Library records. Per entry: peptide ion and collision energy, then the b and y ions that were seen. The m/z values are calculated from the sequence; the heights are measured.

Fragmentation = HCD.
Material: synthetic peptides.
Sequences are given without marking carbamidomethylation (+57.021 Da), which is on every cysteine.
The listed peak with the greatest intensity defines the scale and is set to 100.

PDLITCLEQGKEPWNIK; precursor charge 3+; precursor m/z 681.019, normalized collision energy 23
213.087	31	b2
326.171	31	b3
439.255	15	b4
751.377	15	y12++
801.901	100	y13++
858.443	46	y14++
914.985	62	y15++
972.498	38	y16++

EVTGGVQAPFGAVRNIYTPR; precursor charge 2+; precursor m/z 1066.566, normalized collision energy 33
175.119	42	y1
229.118	19	b2
272.172	85	y2
373.219	12	y3
444.209	31	b5
536.283	27	y4
543.277	27	b6
649.367	31	y5
671.336	12	b7
695.883	54	y12++
731.402	31	y13++
742.373	38	b8
763.410	31	y6
795.431	12	y14++
873.476	12	y16++
901.987	27	y17++
952.510	27	y18++
1002.045	100	y19++
1369.722	12	b14
1390.759	23	y12

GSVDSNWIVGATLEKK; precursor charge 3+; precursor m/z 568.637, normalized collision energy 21
145.061	8	b2
244.129	2	b3
359.156	3	b4
423.258	1	y8++
572.840	2	y10++
629.861	3	y11++
673.377	23	y12++
730.891	100	y13++
746.441	3	y7
780.425	46	y14++
845.509	3	y8

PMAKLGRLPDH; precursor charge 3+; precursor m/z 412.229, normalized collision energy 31
156.077	100	y1
229.101	16	b2
271.104	6	y2
300.138	5	b3
347.685	2	y6++
368.156	11	y3
377.723	4	b7++
404.227	9	y7++
428.233	2	b4
434.265	2	b8++
468.275	25	y8++
482.792	1	b9++
503.793	49	y9++
540.305	16	b10++
541.317	3	b5
569.313	36	y10++
637.342	1	y5
694.363	25	y6
807.447	35	y7
935.542	5	y8
1006.579	2	y9

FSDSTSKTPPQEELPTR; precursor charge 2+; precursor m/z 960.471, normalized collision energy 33
175.119	2	y1
235.108	2	b2
350.135	4	b3
373.219	8	y3
437.167	3	b4
486.303	7	y4
533.780	9	y9++
538.214	2	b5
615.346	3	y5
625.246	2	b6
648.351	2	y11++
691.867	1	y12++
744.389	2	y6
753.341	6	b7
785.907	4	y14++
843.421	2	y15++
854.389	28	b8
886.937	2	y16++
969.500	9	y8
1066.553	100	y9
1167.600	27	y10
1295.695	6	y11
1382.727	7	y12
1483.775	2	y13
1547.722	1	b14

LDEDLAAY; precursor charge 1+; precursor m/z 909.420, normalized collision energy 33
182.081	9	y1
229.118	71	b2
253.118	9	y2
324.155	2	y3
358.161	39	b3
473.188	100	b4
586.272	12	b5
657.309	15	b6
728.346	4	b7

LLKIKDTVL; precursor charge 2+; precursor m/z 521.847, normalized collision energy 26
132.102	32	y1
227.175	41	b2
231.170	10	y2
332.218	3	y3
355.270	6	b3
406.766	4	b7++
408.763	77	y7++
456.300	64	b8++
465.305	39	y8++
468.354	16	b4
575.340	14	y5
596.449	4	b5
688.424	44	y6
711.476	9	b6
812.524	12	b7
816.519	100	y7
911.592	30	b8
929.603	9	y8